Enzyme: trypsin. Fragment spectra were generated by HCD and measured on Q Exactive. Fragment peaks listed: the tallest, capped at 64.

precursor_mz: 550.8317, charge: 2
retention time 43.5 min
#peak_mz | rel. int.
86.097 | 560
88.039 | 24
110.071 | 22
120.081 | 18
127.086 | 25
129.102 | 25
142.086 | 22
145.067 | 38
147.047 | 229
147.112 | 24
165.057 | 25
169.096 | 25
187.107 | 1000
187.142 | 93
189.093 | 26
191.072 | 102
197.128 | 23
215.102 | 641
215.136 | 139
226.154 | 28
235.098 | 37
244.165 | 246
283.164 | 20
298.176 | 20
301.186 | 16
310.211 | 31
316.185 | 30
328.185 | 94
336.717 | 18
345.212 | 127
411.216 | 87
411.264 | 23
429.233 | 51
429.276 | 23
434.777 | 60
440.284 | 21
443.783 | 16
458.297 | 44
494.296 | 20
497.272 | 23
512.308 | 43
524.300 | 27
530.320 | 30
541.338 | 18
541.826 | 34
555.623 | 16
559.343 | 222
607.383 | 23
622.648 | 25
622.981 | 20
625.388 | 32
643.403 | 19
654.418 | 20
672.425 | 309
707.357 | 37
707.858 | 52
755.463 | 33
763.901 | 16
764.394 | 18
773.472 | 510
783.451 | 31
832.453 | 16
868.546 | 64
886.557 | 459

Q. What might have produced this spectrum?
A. DVLTITLTPK (confidence 0.99)

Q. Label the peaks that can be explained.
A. 147.112 = y1 +K, 244.165 = y2 +P, 345.212 = y3 +T, 458.297 = y4 +L, 559.343 = y5 +T, 672.425 = y6 +I, 336.717 = y6++, 773.472 = y7 +T, 886.557 = y8 +L, 443.783 = y8++, 215.102 = b2 +DV, 328.185 = b3 +L, 429.233 = b4 +T, 129.102 = y1-H2O, 226.154 = y2-H2O, 440.284 = y4-H2O, 541.338 = y5-H2O, 654.418 = y6-H2O, 755.463 = y7-H2O, 868.546 = y8-H2O, 434.777 = y8-H2O++, 88.039 = a1, 187.107 = a2, 541.826 = prec-H2O++, 187.142 = int(LT-CO), 197.128 = int(LT-H2O), 215.136 = int(LT), 298.176 = int(TIT-H2O), 316.185 = int(TIT), 86.097 = imm L/I

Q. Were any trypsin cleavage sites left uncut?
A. Count: 0.

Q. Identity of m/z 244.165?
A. The ion y2 gives the peak at m/z 244.165; it corresponds to the last 2 residues (PK), charge 1+.

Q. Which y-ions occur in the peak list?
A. y1, y2, y3, y4, y5, y6, y7 and y8.